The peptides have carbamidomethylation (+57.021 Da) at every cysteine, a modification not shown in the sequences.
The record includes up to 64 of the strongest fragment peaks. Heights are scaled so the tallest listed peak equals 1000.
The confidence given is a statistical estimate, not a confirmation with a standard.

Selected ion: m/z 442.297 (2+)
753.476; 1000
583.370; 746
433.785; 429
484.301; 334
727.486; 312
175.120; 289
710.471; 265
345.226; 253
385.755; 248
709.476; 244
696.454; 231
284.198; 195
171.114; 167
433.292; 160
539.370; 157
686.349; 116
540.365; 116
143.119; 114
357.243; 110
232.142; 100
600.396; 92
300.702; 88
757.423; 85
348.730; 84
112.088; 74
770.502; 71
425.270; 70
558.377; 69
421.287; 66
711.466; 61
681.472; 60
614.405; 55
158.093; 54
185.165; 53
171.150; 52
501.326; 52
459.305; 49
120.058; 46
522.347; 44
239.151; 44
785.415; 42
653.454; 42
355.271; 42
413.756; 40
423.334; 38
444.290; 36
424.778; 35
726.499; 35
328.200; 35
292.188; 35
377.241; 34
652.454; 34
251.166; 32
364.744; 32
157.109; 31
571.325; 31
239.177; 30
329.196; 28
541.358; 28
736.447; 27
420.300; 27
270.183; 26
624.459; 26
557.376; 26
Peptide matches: {"LGIVRLGR": "99%"}
Modified residues: none
Chemical formula: C39H74N14O9
Calculated monoisotopic mass: 882.5763 Da
Matched intensity: 73%
Species: Homo sapiens
Peak identities:
* 112.09 = imm R-NH3
* 143.12 = a2
* 157.11 = y1-H2O
* 158.09 = y1-NH3
* 171.11 = b2
* 175.12 = y1
* 232.14 = y2
* 251.17 = y4++
* 270.18 = int GIV
* 284.20 = b3
* 292.19 = y5-NH3++
* 300.70 = y5++
* 328.20 = y3-NH3
* 345.23 = y3
* 348.73 = y6-NH3++
* 357.24 = y6++
* 377.24 = y7-NH3++
* 385.76 = y7++
* 433.29 = parent-H2O++
* 433.79 = parent-NH3++
* 484.30 = y4-NH3
* 501.33 = y4
* 522.35 = b5-NH3
* 539.37 = b5
* 583.37 = y5-NH3
* 600.40 = y5
* 624.46 = a6
* 652.45 = b6
* 696.45 = y6-NH3
* 709.48 = b7
* 753.48 = y7-NH3
* 770.50 = y7

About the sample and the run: The sample was prepared from Homo sapiens. The proteins had been digested by trypsin. Fragmentation | HCD.